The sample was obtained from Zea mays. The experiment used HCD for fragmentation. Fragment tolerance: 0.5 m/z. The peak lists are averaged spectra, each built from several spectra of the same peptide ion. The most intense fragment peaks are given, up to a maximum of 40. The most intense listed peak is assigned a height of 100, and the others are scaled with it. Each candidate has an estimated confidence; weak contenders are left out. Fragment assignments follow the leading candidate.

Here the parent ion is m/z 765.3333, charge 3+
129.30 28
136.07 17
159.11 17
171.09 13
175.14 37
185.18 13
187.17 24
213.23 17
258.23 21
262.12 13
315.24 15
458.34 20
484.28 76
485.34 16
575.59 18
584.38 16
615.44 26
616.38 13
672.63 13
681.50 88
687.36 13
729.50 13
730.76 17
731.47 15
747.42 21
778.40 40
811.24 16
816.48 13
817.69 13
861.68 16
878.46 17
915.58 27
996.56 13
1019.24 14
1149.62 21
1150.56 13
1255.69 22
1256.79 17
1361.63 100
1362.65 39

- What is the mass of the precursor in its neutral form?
  With 1.00728 as the proton mass, (m/z − 1.00728) × 3 = 2292.978 Da.

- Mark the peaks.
  175.14	y1+ +R
484.28	y4+ +PPD
615.44	y5+ +M
778.40	y6+ +Y
915.58	y7+ +H
458.34	y7++
1149.62	y9+ +AY
575.59	y9++
1361.63	y11+ +PD
681.50	y11++
811.24	y13++ +C[Carbamidomethyl]V
861.68	y14++ +T
1019.24	y17++ +GEE
258.23	b3+ +SGL
315.24	b4+ +G
136.07	imm Y
485.34	y4+ isotope
616.38	y5+ isotope
1150.56	y9+ isotope
1362.65	y11+ isotope

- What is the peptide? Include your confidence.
  SGLGEETC[Carbamidomethyl]VPDAYHYMPPDR
ID confidence: confident, 99%
Alternative assignments: none found

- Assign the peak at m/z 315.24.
  For m/z 315.24, the assignment is b4+: the first 4 residues (SGLG), charge 1+.

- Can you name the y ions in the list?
  y1, y4, y5, y6, y7, y9, y11, y13, y14 and y17.